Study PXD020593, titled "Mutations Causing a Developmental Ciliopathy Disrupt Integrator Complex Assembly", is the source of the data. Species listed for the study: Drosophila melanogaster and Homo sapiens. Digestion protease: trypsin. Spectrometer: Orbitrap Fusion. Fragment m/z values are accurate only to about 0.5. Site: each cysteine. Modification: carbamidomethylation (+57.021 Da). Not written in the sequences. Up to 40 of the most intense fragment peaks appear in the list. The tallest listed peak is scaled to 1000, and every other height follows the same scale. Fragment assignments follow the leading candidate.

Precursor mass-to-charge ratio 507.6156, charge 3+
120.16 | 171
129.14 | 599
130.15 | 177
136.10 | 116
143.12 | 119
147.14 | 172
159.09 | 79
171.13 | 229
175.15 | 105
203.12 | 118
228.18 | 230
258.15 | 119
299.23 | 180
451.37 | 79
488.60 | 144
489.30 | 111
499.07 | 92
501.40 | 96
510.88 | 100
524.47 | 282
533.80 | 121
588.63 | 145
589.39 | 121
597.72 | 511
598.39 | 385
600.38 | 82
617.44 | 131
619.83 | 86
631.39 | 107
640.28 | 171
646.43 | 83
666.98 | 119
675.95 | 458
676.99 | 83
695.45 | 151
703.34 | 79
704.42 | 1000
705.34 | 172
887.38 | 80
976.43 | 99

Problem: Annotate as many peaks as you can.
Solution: 147.14 is y1, 976.43 is y9, 488.60 is y9++, 524.47 is y10++, 597.72 is y11++, 675.95 is y13++, 451.37 is y13+++, 704.42 is y14++, 171.13 is b2, 228.18 is b3, 619.83 is b13++, 129.14 is y1-H2O, 666.98 is y13-H2O++, 695.45 is y14-H2O++, 143.12 is a2, 299.23 is a4, 120.16 is immonium F

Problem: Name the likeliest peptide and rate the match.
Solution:
1. LGGVFAPRPSTGPHK	99%

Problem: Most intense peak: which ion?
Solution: The peak at m/z 704.42 is assigned to y14++, which represents the last 14 residues (GGVFAPRPSTGPHK), charge 2+.

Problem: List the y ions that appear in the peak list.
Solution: y1, y9, y10, y11, y13 and y14.

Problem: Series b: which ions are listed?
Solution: b2, b3 and b13.

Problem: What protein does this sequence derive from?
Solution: Small ribosomal subunit protein eS4 (RpS4, P41042, Drosophila melanogaster), residues 23 to 37.